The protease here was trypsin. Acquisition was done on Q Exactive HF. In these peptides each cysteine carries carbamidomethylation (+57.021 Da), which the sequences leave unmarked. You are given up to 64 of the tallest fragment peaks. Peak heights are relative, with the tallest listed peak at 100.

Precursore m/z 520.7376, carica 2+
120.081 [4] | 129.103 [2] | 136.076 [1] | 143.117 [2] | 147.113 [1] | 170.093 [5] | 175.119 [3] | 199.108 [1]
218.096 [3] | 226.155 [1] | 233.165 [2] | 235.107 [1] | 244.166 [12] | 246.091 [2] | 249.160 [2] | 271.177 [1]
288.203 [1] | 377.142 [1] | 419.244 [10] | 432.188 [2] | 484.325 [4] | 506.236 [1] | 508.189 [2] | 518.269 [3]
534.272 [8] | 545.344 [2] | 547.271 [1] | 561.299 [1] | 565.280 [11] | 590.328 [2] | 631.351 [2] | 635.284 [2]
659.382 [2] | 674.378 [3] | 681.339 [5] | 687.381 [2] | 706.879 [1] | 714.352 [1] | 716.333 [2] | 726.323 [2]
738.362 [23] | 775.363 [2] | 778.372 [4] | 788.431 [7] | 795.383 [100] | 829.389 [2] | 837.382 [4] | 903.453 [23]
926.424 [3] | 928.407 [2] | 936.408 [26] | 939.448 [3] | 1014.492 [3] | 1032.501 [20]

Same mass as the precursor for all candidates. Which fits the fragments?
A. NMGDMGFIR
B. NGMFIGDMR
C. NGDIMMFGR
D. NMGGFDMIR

D, NMGGFDMIR.

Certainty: near certain, 99%
Fragment annotation: 175.119 y1, 288.203 y2, 419.244 y3, 534.272 y4, 681.339 y5, 738.362 y6, 795.383 y7, 926.424 y8, 246.091 b2, 271.177 y2-NH3, 218.096 a2, 120.081 imm. F
Likely interfering peptide: GLFLPEDENLREK, 3+, precursor 520.61. Ions: 147.113 y1, 545.344 y4, 659.382 y5, 788.431 y6, 903.453 y7, 1032.501 y8